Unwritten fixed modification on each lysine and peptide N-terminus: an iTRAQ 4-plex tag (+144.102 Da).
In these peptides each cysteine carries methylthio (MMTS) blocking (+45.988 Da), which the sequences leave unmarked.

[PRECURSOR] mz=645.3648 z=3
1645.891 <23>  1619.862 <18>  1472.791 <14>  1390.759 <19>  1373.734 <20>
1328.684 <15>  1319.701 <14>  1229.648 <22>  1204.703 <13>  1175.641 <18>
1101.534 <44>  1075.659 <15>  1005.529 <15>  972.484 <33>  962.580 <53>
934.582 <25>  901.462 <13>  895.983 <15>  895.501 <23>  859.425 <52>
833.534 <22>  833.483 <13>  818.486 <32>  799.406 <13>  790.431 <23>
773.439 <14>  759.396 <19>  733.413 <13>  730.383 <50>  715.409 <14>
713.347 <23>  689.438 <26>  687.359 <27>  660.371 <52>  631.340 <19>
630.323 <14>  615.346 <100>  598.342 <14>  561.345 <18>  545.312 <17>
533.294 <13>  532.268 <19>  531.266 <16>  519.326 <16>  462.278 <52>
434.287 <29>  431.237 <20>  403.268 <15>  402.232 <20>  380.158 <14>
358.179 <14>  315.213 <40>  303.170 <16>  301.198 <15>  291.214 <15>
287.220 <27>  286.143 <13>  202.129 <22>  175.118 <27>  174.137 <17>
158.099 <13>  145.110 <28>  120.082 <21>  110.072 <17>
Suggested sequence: GLFVKEIEDALQQR
Probability correct: 99%
Close rivals: none
Mass error: -7.8 ppm | Backbone bonds with an ion: 13 of 13 | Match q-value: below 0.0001 | Source protein: Porphobilinogen deaminase (hemC, B5ERN6) | Observed mass: 1933.073 Da
Annotated peaks:
1645.891 <23>(n/a)  1619.862 <18>(y12)  1472.791 <14>(y11)  1390.759 <19>(b10)  1373.734 <20>(y10)
1328.684 <15>(n/a)  1319.701 <14>(n/a)  1229.648 <22>(n/a)  1204.703 <13>(b8)  1175.641 <18>(n/a)
1101.534 <44>(y9)  1075.659 <15>(b7)  1005.529 <15>(n/a)  972.484 <33>(y8)  962.580 <53>(b6)
934.582 <25>(a6)  901.462 <13>(n/a)  895.983 <15>(n/a)  895.501 <23>(n/a)  859.425 <52>(y7)
833.534 <22>(b5)  833.483 <13>(n/a)  818.486 <32>(n/a)  799.406 <13>(n/a)  790.431 <23>(n/a)
773.439 <14>(n/a)  759.396 <19>(n/a)  733.413 <13>(n/a)  730.383 <50>(y6)  715.409 <14>(n/a)
713.347 <23>(y6-NH3)  689.438 <26>(n/a)  687.359 <27>(y10 2+)  660.371 <52>(b9 2+)  631.340 <19>(n/a)
630.323 <14>(n/a)  615.346 <100>(y5)  598.342 <14>(n/a)  561.345 <18>(b4)  545.312 <17>(n/a)
533.294 <13>(n/a)  532.268 <19>(n/a)  531.266 <16>(n/a)  519.326 <16>(n/a)  462.278 <52>(b3)
434.287 <29>(a3)  431.237 <20>(y3)  403.268 <15>(n/a)  402.232 <20>(n/a)  380.158 <14>(n/a)
358.179 <14>(n/a)  315.213 <40>(b2)  303.170 <16>(y2)  301.198 <15>(n/a)  291.214 <15>(n/a)
287.220 <27>(a2)  286.143 <13>(y2-NH3)  202.129 <22>(b1)  175.118 <27>(y1)  174.137 <17>(a1)
158.099 <13>(n/a)  145.110 <28>(n/a)  120.082 <21>(imm(F))  110.072 <17>(n/a)

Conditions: Organism of origin: Acidithiobacillus ferrooxidans ATCC 53993. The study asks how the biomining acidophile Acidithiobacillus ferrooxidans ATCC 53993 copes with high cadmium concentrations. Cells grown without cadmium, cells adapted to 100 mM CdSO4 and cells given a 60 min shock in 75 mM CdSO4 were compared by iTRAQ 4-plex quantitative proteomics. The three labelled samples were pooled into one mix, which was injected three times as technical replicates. The digest was prepared with trypsin. Recorded on TripleTOF 5600.